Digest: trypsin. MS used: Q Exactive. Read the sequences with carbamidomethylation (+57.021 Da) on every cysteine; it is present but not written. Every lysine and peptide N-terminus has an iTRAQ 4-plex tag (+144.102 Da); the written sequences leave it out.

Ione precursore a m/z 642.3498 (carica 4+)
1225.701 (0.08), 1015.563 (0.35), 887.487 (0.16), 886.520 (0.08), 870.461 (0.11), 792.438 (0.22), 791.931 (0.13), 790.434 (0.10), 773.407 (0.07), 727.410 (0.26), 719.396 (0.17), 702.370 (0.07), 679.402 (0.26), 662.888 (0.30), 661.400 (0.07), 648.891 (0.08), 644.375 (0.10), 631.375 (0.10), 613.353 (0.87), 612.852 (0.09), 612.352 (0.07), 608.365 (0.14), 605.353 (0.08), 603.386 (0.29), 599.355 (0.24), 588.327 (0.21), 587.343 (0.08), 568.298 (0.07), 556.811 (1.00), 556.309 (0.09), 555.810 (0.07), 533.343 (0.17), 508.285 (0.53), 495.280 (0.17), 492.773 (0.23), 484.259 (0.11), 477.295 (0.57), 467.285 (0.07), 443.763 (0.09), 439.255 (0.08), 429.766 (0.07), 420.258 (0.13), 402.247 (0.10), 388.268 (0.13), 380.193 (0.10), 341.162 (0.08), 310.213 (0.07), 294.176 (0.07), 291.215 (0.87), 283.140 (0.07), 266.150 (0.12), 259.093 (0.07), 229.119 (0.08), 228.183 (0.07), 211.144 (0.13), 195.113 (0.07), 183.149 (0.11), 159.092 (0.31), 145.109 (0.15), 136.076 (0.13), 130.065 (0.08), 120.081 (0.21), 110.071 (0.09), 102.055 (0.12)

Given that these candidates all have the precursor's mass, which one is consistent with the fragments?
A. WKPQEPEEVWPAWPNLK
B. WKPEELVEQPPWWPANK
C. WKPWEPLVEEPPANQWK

Choice C (WKPWEPLVEEPPANQWK). Number of matched b and y ions: 2 for A, 2 for B and 18 for C.

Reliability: almost certain, 98%
What each peak is: y1 (291.215); y2 (477.295); y3 (605.353); y4 (719.396); y5 (790.434); y6 (887.487); y7++ (492.773); b2 (603.386); b4 (886.520); b4++ (443.763); b5 (1015.563); b5++ (508.285); b6++ (556.811); b7 (1225.701); b7++ (613.353); b8++ (662.888); b9++ (727.410); b10++ (791.931); y3-H2O (587.343); y3-NH3 (588.327); y4-NH3 (702.370); y5-NH3 (773.407); y6-NH3 (870.461); y7-NH3++ (484.259); int(PL-CO) (183.149); int(PP) (195.113); int(PL) (211.144); int(VE) (229.119); int(EE) (259.093); int(PPA) (266.150); int(PAN) (283.140); int(PLV) (310.213); int(PPAN) (380.193); int(EPLV) (439.255); int(PLVEE) (568.298); imm. E (102.055); imm. W (159.092); intact tag (145.109); b10++ isotope (792.438)